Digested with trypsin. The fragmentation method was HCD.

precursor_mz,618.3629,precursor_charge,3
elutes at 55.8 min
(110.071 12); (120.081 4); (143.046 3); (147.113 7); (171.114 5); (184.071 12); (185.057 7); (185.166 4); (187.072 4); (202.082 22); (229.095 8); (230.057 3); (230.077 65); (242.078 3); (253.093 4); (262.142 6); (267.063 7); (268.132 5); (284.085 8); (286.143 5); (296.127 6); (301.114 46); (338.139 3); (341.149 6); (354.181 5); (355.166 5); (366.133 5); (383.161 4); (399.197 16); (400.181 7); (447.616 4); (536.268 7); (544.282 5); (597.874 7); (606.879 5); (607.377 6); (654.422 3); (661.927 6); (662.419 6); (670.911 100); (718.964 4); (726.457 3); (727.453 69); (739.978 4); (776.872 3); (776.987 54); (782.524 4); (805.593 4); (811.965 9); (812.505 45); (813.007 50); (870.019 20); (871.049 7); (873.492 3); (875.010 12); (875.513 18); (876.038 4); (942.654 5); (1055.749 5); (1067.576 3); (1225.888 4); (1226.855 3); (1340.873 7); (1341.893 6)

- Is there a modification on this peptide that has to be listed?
  No, nothing to report.

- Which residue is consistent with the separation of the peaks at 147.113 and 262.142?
  The observed gap, 115.029, agrees with the residue mass of aspartate (D), 115.027.

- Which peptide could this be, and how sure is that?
  #1 NDAVLPLVRLLLHHDK | 0.99

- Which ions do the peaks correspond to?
  110.071 is H immonium, 147.113 is y1, 171.114 is internal-AV, 187.072 is internal-DA, 202.082 is a2, 230.077 is b2, 253.093 is internal-HD, 262.142 is y2, 284.085 is b3-NH3, 301.114 is b3, 399.197 is y3, 400.181 is b4, 670.911 is y11++, 727.453 is y12++, 776.987 is y13++, 812.505 is y14++, 813.007 is y14++ isotope, 870.019 is y15++, 875.513 is y7